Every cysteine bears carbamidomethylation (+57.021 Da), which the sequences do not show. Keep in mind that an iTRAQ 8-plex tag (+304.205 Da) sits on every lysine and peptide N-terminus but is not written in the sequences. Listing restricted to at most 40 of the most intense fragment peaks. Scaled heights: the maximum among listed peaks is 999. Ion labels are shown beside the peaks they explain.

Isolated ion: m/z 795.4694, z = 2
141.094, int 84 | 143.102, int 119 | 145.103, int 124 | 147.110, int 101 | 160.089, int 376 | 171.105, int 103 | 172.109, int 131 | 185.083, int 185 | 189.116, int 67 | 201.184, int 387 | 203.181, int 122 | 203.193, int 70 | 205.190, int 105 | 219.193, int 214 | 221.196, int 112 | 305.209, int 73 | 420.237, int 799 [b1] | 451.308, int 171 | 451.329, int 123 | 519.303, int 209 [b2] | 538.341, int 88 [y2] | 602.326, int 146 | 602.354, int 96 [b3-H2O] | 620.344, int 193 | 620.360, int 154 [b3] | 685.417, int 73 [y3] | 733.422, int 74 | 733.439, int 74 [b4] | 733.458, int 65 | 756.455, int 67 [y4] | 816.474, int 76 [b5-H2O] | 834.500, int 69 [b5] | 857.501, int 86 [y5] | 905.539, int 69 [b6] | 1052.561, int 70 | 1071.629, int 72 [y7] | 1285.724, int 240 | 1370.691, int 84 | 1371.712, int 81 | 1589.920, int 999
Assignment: DVTITAFSK 99%
Formula: C58[13C]14H120N16[15N]2O21; Monoisotopic mass: 1588.9286 Da; Error: -2.7 ppm; Explained intensity: 29%; Order taken from the database: S8-K9

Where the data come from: The specimen is from Arachis hypogaea. Recorded for this sample: run type: fraction series; material: shell; extract: high-pH reversed-phase peptide fraction; itraq channels: mixed treatment conditions. Protease used: trypsin. The measurements were made on TripleTOF 5600.